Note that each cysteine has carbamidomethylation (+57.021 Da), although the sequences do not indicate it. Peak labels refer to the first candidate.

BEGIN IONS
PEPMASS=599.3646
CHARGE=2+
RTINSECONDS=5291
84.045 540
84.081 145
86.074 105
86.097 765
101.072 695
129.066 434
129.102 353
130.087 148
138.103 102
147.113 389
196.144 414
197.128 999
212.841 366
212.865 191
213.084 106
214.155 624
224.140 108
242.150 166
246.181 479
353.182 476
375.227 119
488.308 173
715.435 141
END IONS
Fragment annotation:
147.113: y1 +K
246.181: y2 +V
375.227: y3 +E
488.308: y4 +L
715.435: y6 +NI
242.150: b2 +QI
129.102: y1-H2O
130.087: y1-NH3
224.140: b2-H2O
353.182: b3-NH3
101.072: a1
214.155: a2
84.045: imm E-H2O
84.081: imm K-NH3
86.097: imm L/I
ID: QIQLNILEVK 99%
Modified residues: none
Chemical formula: C54H96N14O16
Monoisotopic mass: 1196.7129 Da
Mass error: +1.5 ppm
Bonds covered: 6 of 9
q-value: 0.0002

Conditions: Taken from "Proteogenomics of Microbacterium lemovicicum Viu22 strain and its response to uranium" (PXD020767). Organism of origin: Microbacterium sp. LEw-1055. Conditions of this sample: strain: Viu22. Digestion: trypsin. Instrument: Q Exactive HF.